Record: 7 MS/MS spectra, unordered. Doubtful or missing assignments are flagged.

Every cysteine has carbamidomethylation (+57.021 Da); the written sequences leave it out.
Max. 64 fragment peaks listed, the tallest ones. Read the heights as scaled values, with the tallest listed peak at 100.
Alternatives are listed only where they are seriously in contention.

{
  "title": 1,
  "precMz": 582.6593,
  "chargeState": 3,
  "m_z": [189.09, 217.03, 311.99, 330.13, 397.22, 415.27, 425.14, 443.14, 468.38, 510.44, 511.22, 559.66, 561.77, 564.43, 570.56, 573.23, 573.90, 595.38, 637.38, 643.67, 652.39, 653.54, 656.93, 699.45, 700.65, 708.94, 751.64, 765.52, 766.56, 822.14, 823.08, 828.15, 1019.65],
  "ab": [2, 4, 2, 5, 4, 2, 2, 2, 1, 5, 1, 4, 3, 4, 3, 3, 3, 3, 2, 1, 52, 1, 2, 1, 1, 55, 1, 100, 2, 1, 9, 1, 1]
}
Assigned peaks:
  217.03 b2
  330.13 b3
  397.22 y11+++
  443.14 b4
  510.44 y9++
  559.66 y10++
  595.38 y11++
  652.39 y12++
  708.94 y13++
  765.52 y14++
  823.08 y15++
Potential peptides:
#1 TDLINAVAEQADLTK(+8.01)K(+8.01) (0.90)
Elemental formula: C62[13C]12H128N16[15N]4O27
Share of listed intensity explained: 86%
Protein's organism: Staphylococcus aureus

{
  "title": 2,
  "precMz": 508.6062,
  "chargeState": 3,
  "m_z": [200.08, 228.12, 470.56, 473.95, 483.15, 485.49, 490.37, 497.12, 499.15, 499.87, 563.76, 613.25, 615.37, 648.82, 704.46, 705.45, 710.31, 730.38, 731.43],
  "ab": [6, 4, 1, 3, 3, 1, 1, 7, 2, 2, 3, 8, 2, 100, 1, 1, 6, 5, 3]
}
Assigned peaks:
  200.08 a2
  228.12 b2
  563.76 y10++
  613.25 y11++
  648.82 y12++
Potential peptides:
#1 NIAVSAEAAQDYK(+8.01)K(+8.01) (0.90)
Elemental formula: C53[13C]12H106N14[15N]4O23
Share of listed intensity explained: 76%
Protein's organism: Staphylococcus aureus

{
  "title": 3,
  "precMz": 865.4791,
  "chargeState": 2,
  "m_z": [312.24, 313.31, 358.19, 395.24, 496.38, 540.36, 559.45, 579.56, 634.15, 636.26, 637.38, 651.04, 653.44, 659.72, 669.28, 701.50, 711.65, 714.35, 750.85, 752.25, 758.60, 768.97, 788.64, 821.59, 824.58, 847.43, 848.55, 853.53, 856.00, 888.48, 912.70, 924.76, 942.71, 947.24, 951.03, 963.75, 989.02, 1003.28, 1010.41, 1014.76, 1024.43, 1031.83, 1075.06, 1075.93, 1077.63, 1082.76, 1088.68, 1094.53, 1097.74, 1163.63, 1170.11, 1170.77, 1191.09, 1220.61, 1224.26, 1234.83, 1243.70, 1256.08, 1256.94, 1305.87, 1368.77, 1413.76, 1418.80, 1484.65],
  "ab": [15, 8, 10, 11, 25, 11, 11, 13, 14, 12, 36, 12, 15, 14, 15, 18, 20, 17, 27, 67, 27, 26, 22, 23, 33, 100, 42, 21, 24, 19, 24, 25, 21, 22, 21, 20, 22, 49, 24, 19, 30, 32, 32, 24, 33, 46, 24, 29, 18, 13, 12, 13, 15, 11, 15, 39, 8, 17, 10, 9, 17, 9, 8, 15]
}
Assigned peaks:
  312.24 b3
  496.38 b5
  653.44 y12++
  659.72 b6
  788.64 b7
  924.76 y9-H2O
  942.71 y9
  1234.83 y11
  1305.87 y12
  1368.77 b12
  1418.80 y13
Potential peptides:
#1 (+26.02)-SVVIAYEPIWAIGTGK (0.35)

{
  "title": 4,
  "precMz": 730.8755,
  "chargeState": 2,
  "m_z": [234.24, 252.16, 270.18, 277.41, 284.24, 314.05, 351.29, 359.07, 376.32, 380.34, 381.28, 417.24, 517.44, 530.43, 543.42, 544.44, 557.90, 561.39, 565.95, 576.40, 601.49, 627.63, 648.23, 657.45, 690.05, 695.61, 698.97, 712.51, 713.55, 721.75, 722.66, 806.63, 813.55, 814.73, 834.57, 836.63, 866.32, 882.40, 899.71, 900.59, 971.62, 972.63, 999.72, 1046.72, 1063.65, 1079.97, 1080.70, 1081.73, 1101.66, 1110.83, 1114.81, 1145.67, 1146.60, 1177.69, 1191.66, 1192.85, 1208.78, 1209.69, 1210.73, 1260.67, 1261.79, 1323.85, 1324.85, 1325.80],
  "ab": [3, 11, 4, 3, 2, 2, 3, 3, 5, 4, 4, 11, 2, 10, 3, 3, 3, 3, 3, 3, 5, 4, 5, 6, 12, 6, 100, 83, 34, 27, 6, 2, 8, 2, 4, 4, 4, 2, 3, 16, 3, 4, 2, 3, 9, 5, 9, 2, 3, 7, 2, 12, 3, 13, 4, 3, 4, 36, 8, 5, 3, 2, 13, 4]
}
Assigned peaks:
  234.24 y2-H2O
  252.16 y2
  284.24 b2
  351.29 y3
  380.34 b3-H2O
  381.28 b3-NH3
  543.42 b4-H2O
  544.44 b4-NH3
  561.39 b4
  721.75 precursor-H2O++
  813.55 y7
  814.73 y7 isotope
  834.57 b7
  900.59 y8
  1063.65 y9
  1177.69 y10
  1191.66 b10-H2O
  1192.85 b10-H2O isotope
  1209.69 b10
  1210.73 b10 isotope
  1324.85 y11
  1325.80 y11 isotope
Potential peptides:
#1 K(+8.01)FNYSSVM(+15.99)EVPK(+8.01) (0.99)
Elemental formula: C53[13C]12H101N11[15N]4O20S
Share of listed intensity explained: 32%
Protein's organism: Staphylococcus aureus

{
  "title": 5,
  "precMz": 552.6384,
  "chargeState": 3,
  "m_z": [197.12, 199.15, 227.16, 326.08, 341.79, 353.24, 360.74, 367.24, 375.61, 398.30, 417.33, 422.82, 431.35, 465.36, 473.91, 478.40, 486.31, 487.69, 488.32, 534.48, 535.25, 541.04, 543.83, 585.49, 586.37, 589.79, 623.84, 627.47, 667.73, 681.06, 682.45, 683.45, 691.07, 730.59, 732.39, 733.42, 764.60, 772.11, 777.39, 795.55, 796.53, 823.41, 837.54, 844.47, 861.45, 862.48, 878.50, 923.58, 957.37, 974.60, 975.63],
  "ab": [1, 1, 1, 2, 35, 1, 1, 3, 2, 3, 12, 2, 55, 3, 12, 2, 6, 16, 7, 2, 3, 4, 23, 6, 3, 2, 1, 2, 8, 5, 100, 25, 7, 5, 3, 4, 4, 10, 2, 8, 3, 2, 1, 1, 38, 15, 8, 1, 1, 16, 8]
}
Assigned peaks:
  341.79 y6++
  367.24 b6++
  398.30 y7++
  431.35 b7++
  486.31 y4
  487.69 b8++ or y12+++
  585.49 y5
  586.37 y5 isotope
  681.06 y11++
  682.45 y6
  683.45 y6 isotope
  730.59 y12++
  733.42 b6
  795.55 y7
  796.53 y7 isotope
  861.45 b7
  862.48 b7 isotope
  923.58 y8
  974.60 b8
  975.63 b8 isotope
Potential peptides:
#1 (+26.02)-LGVNHWQIPVNQPK (0.60)

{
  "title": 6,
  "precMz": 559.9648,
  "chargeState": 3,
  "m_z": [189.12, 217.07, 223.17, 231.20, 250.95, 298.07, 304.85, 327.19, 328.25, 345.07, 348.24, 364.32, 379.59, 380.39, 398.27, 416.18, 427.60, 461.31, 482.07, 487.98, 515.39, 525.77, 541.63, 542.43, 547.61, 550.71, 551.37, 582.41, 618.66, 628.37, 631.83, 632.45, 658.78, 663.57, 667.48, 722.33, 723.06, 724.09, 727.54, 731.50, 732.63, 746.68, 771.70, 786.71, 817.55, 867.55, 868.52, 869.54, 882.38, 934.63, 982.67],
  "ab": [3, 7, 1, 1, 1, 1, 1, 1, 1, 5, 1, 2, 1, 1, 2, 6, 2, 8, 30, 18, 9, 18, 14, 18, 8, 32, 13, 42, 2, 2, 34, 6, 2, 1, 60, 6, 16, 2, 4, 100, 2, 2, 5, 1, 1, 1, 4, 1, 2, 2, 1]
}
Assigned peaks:
  189.12 a2
  217.07 b2
  345.07 b3
  416.18 b4
  461.31 y9++
  482.07 y14-H2O+++
  487.98 y14+++
  515.39 b5
  525.77 y10++
  582.41 y11++
  631.83 y12++
  667.48 y13++
  722.33 y14-H2O++
  727.54 y7
  731.50 y14++
Potential peptides:
#1 SEQAVIEGHPLHPGAK(+8.01) (0.99)
Elemental formula: C67[13C]6H116N20[15N]2O23
Share of listed intensity explained: 69%
Protein's organism: Staphylococcus aureus

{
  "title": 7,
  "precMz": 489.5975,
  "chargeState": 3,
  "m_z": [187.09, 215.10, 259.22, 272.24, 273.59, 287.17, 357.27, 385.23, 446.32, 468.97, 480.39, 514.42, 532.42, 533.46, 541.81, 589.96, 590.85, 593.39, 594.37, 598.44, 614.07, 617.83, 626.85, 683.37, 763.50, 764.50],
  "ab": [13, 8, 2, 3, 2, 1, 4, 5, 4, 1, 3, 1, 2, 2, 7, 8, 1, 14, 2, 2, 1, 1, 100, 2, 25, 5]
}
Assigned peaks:
  187.09 a2
  215.10 b2
  272.24 b3
  357.27 a4
  385.23 b4
  541.81 y8++
  598.44 y9++
  626.85 y10++
  683.37 y11++
Potential peptides:
#1 TLGIWFVVDHNR(+10.01) (0.85)
Elemental formula: C62[13C]6H101N15[15N]4O17
Share of listed intensity explained: 65%

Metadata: The sample derives from Staphylococcus aureus subsp. aureus str. Newman. The digestion used trypsin. Expect fragment mass errors of up to 0.5 m/z.